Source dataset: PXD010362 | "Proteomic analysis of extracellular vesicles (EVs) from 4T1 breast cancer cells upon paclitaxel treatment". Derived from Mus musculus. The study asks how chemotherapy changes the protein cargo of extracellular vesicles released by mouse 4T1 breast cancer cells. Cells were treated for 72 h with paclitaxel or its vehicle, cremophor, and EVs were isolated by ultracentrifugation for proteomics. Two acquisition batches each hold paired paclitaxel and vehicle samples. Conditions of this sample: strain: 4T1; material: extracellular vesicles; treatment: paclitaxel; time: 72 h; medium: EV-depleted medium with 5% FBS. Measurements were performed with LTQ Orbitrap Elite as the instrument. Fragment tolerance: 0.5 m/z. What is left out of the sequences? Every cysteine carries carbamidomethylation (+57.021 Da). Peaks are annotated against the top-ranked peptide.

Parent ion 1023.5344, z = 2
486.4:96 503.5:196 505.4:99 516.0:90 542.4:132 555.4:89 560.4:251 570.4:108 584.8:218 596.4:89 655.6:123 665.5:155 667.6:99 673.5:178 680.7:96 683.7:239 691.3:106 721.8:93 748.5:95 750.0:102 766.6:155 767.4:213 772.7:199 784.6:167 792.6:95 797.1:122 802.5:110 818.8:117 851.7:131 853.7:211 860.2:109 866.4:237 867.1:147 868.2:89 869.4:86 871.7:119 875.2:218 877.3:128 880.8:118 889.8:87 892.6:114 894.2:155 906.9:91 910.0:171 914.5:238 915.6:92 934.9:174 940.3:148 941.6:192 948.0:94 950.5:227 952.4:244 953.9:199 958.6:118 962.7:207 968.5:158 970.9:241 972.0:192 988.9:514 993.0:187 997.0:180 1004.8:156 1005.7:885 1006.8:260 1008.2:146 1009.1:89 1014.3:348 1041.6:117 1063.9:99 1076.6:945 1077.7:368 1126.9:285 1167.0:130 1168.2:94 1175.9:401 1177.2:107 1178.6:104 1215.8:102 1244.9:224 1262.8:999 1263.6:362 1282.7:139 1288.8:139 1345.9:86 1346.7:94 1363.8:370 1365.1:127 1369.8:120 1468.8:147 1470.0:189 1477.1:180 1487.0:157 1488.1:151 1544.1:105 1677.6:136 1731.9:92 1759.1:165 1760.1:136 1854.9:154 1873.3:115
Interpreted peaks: 503.5: y4, 560.4: y5, 673.5: y6, 802.5: y7, 962.7: y8, 1076.6: y9, 1175.9: y10, 1262.8: y11, 1363.8: y12, 1477.1: y13, 875.2: y16^2, 570.4: b6, 683.7: b7, 784.6: b8, 871.7: b9, 970.9: b10, 1244.9: b12, 1487.0: b14, 1544.1: b15, 1759.1: b17, 486.4: y4-17, 665.5: b7-18, 766.6: b8-18, 853.7: b9-18, 1468.8: b14-18, 1470.0: b14-17, 542.4: y5-18 or a6, 655.6: a7 or y6-18, 1345.9: y12-18 or a13, 1014.3: p-18^2, 1077.7: y9 M+1, 1488.1: b14 M+1, 1760.1: b17 M+1
Proposed peptide: VVVSGQLTSVNCEIGNTIR (prob. 0.99)
Chemical formula: C85H148N26O30S
Theoretical neutral mass: 2045.0575 Da
Precursor mass error: -1.6 ppm
Explained intensity: 43%
Protein: Interferon-activable protein 202 (Ifi202, Q9R002)
Residues the ladder does not order: S4-Q6, N16-T17, I18-R19